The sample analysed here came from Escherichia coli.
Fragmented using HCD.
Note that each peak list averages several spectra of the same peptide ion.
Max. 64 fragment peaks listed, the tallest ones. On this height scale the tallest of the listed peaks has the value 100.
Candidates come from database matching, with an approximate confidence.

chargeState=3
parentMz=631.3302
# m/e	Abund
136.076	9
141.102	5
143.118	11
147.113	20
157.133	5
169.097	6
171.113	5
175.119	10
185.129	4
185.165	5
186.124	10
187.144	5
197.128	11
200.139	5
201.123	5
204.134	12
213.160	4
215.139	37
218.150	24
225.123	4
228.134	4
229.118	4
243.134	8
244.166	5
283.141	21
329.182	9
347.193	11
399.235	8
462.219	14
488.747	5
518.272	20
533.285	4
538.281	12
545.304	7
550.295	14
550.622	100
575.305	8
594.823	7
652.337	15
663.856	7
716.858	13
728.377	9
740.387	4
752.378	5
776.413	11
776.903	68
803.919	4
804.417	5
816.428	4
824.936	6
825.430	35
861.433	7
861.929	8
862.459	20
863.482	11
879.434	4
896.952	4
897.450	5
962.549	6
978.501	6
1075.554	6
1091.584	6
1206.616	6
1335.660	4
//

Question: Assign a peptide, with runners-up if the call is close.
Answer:
#1 ELPPEERPAAGAVIN(+0.98)EAK (prob. 0.99)

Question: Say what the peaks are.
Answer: 550.62 [y16³⁺], 776.90 [y15²⁺], 215.14 [a2], 825.43 [y16²⁺], 218.15 [y2], 518.27 [y15³⁺], 147.11 [y1], 462.22 [y4], 347.19 [y3], 329.18 [y3-H2O], 728.38 [y14²⁺], 243.13 [b2], 575.31 [y5], 663.86 [y13²⁺], 201.12 [y2-NH3], 200.14 [y2-H2O], 225.12 [b2-H2O], 228.13 [int. GAV], 816.43 [y16-H2O²⁺]